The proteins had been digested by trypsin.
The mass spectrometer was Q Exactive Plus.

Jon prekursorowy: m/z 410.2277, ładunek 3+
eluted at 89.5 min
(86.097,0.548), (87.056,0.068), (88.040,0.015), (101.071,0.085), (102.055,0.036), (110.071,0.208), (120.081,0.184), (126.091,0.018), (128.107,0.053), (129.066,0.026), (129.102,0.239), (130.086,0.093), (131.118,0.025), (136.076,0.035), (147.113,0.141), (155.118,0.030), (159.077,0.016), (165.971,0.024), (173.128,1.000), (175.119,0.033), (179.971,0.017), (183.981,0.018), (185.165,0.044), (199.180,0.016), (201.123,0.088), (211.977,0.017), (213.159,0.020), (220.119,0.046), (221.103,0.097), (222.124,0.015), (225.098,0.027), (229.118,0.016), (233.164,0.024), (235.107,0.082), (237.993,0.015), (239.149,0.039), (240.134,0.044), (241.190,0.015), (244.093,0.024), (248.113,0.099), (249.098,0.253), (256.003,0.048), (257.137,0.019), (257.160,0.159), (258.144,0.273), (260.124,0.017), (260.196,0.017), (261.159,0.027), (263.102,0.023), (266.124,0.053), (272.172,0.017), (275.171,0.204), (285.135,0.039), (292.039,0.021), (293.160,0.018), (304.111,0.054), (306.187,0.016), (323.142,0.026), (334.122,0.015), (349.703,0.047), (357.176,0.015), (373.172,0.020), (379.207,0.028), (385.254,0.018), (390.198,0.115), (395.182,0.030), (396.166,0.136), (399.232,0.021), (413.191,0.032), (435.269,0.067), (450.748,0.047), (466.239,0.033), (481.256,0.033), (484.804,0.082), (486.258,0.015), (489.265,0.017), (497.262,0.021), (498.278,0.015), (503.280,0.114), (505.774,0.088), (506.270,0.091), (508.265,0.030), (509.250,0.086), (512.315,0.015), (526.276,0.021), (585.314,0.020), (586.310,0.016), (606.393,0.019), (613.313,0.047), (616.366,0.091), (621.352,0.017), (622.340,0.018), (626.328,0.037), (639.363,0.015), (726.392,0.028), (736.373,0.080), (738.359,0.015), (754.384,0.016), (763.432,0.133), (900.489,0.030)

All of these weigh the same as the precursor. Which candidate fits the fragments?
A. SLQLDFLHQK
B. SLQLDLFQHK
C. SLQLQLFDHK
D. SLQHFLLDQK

Option D: SLQHFLLDQK.

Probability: 99%
Interpreted peaks: 86.097 is L/I immonium | 88.040 is D immonium | 101.071 is Q immonium | 110.071 is H immonium | 120.081 is F immonium | 129.102 is y(1)-H2O+ | 130.086 is y(1)-NH3+ | 147.113 is y(1)+ | 173.128 is a(2)+ | 201.123 is b(2)+ | 229.118 is int(LD) | 233.164 is int(FL-CO) | 244.093 is int(DQ) | 257.137 is int(HF-CO) | 257.160 is y(2)-H2O+ | 258.144 is y(2)-NH3+ | 261.159 is int(FL) | 266.124 is int(QH) | 275.171 is y(2)+ | 285.135 is int(HF) | 357.176 is int(LDQ) | 373.172 is y(3)-NH3+ | 379.207 is int(LQH) | 390.198 is y(3)+ | 413.191 is int(QHF) | 450.748 is y(7)++ | 466.239 is b(4)+ | 486.258 is y(4)-NH3+ | 503.280 is y(4)+ | 505.774 is y(8)-H2O++ | 506.270 is y(8)-NH3++ | 526.276 is int(LQHF) | 585.314 is a(5)+ | 613.313 is b(5)+ | 616.366 is y(5)+ | 726.392 is b(6)+ | 763.432 is y(6)+ | 900.489 is y(7)+